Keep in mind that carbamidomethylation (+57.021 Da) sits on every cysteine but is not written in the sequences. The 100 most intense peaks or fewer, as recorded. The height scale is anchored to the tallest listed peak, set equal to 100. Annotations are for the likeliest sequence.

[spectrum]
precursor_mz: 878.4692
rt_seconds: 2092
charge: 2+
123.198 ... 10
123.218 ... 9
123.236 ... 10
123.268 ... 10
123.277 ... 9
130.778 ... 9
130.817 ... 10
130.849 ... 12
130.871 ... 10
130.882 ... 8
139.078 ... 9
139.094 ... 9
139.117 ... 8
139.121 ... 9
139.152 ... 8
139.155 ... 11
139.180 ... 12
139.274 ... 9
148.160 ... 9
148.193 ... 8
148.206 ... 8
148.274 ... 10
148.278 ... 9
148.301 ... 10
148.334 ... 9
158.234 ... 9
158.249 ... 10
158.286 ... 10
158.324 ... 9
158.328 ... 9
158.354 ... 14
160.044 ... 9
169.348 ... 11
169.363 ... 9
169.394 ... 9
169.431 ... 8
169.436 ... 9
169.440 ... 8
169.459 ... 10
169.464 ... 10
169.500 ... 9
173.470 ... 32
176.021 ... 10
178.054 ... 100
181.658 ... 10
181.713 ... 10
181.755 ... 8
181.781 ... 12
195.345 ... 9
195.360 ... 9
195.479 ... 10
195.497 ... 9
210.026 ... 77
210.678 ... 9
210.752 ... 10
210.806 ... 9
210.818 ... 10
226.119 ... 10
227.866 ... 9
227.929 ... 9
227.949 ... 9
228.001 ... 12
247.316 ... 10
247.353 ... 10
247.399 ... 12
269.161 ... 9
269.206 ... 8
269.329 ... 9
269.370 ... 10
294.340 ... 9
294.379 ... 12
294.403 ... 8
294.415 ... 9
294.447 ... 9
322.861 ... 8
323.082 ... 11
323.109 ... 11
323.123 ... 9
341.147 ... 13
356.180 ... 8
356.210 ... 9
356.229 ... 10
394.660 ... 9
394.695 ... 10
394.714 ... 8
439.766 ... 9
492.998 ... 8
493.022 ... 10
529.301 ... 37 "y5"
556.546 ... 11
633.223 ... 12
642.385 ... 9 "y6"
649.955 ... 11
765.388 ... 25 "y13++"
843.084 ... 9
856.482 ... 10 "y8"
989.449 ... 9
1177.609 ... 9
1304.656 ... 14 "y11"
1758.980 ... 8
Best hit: ILPQDFWDVLPGVEK
Certainty: 0.90
Also possible: none close
Modified residues: none
Molecular formula: C84H126N18O23
Matched intensity: 8%
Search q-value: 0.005
Protein's organism: Kuenenia stuttgartiensis
Observed mass: 1754.924 Da

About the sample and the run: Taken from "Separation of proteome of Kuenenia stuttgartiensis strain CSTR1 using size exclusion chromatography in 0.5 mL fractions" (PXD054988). Sampled organism(s): Candidatus Kuenenia stuttgartensis. The sample: run type: fraction series; strain: CSTR1; material: cell extract; extract: size exclusion fraction F17 (0.5 mL); fraction: F17. Enzymatic digestion was performed using trypsin. The peptide ions were fragmented by HCD; the mass spectrometer was Orbitrap Fusion.